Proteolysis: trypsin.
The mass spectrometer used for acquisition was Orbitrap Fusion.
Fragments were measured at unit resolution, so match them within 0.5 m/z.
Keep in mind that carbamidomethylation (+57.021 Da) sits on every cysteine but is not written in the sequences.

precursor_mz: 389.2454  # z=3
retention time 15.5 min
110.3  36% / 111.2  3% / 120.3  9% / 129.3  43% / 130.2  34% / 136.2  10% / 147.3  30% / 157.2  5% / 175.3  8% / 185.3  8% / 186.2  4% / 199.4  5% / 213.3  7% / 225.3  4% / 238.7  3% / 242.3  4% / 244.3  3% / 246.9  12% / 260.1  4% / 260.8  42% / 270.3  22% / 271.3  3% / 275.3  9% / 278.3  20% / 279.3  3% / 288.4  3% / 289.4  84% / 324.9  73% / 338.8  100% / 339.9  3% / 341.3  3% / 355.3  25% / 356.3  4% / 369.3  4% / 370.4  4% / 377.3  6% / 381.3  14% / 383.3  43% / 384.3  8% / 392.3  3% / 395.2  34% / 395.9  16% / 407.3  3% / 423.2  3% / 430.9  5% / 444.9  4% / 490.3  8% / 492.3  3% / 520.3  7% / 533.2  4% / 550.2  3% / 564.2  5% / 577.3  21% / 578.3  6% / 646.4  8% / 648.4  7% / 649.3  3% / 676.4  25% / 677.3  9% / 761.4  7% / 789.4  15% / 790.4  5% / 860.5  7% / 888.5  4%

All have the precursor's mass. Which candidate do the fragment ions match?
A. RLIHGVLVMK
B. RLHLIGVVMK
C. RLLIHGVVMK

Choice A, RLIHGVLVMK.

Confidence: 99%
Marked peaks: {"110.3": "imm H", "129.3": "a(1)", "147.3": "y(1)", "260.1": "y(2)-H2O", "260.8": "b(4)++", "270.3": "b(2)", "278.3": "y(2)", "289.4": "b(5)++", "338.8": "b(6)++", "355.3": "a(3)", "377.3": "y(3)", "392.3": "y(7)++", "395.2": "b(7)++", "444.9": "b(8)++", "490.3": "y(4)", "520.3": "b(4)", "577.3": "b(5)", "578.3": "b(5) isotope", "646.4": "y(6)", "676.4": "b(6)", "677.3": "b(6) isotope", "789.4": "b(7)", "790.4": "b(7) isotope", "888.5": "b(8)"}